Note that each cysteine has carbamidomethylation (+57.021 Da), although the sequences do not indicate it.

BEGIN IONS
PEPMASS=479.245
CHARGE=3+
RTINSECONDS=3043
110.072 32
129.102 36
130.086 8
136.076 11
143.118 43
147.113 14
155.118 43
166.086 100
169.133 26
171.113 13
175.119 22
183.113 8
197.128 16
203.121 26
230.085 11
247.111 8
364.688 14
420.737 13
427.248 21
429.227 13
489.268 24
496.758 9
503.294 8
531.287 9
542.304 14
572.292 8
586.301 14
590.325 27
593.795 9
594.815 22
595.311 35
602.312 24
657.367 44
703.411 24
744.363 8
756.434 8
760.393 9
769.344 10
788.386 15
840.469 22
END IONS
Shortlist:
  VM[+15.9949]PN[+0.9840]HHLSQTVR - tentative, 55%
  VM[+15.9949]PNHHLSQTVR as its M+1 isotope - speculative, 35%
Ion assignments for the leading candidate: 175.119 y1 +R; 503.294 y4 +QTV; 590.325 y5 +S; 703.411 y6 +L; 840.469 y7 +H; 420.737 y7 2+; 489.268 y8 2+ +H; 595.311 y10 2+ +PN[+0.9840]; 247.111 b2 +VM[+15.9949]; 586.301 y10-H2O 2+; 183.113 b2-CH4SO; 110.072 imm H

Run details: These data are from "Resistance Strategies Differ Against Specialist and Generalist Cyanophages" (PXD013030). Sample details: organism: Synechococcus; treatment: cyanophage infection. Digest: trypsin. Spectra were acquired by HCD fragmentation; the instrument was Q Exactive.